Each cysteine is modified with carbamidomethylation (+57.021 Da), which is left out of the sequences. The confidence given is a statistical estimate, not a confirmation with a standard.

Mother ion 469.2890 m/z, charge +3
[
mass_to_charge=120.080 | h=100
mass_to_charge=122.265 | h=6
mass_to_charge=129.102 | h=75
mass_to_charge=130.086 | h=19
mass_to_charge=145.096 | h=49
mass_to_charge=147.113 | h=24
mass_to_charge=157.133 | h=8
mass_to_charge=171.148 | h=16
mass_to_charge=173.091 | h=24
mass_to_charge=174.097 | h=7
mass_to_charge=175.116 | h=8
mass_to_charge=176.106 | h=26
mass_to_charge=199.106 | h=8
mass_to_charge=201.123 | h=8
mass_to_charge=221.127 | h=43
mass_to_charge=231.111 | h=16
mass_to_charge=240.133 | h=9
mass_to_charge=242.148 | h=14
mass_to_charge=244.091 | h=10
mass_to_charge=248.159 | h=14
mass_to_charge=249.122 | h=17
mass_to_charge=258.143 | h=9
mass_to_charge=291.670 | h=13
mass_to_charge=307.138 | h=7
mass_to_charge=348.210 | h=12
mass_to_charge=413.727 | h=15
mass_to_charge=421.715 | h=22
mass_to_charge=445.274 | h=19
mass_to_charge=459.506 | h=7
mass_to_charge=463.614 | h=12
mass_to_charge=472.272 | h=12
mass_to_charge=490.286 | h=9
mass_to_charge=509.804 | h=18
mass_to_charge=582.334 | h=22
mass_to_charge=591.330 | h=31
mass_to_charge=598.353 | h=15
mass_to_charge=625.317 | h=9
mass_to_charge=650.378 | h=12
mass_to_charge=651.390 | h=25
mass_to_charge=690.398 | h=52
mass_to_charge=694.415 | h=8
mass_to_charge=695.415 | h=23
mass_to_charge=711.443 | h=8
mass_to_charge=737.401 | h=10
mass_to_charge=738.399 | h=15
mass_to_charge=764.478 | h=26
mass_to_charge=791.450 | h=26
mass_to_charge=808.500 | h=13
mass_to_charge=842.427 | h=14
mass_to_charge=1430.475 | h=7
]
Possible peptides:
1) KIDQLILHGIQK, probability 99%
Elemental formula: C64H112N18O17
Theoretical neutral mass: 1404.8453 Da
Matched intensity: 30%
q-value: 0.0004
Protein: Choline/carnitine acyltransferase domain-containing protein (cpt-6, Q23066)
Position in protein: 293-304
Taxon: Caenorhabditis elegans
Observed mass: 1404.845 Da
Residues whose order the peaks leave open: K1-L5, I10-Q11
Peaks accounted for: y1-H2O at 129.102 | y1-NH3 at 130.086 | y1 at 147.113 | y2-NH3 at 258.143 | y5++ at 291.670 | y6++ at 348.210 | y4 at 445.274 | precursor-NH3+++ at 463.614 | b9++ at 509.804 | y5 at 582.334 | b5 at 598.353 | b6-NH3 at 694.415 | y6 at 695.415 | b6 at 711.443 | y7 at 808.500

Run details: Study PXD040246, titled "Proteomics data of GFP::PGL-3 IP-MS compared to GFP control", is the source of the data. Species sampled: Caenorhabditis elegans. Embryo extracts incubated with GFP-Trap beads, washed, boiled in SDS buffer, SDS-PAGE and in-gel digestion; nanoLC (C18, 73-min gradient) on Orbitrap Exploris 480 with FAIMS Pro (CV -45/-65), DDA, label-free quantification. Protease: trypsin. Precursors were fragmented using HCD; instrument: Orbitrap Exploris 480.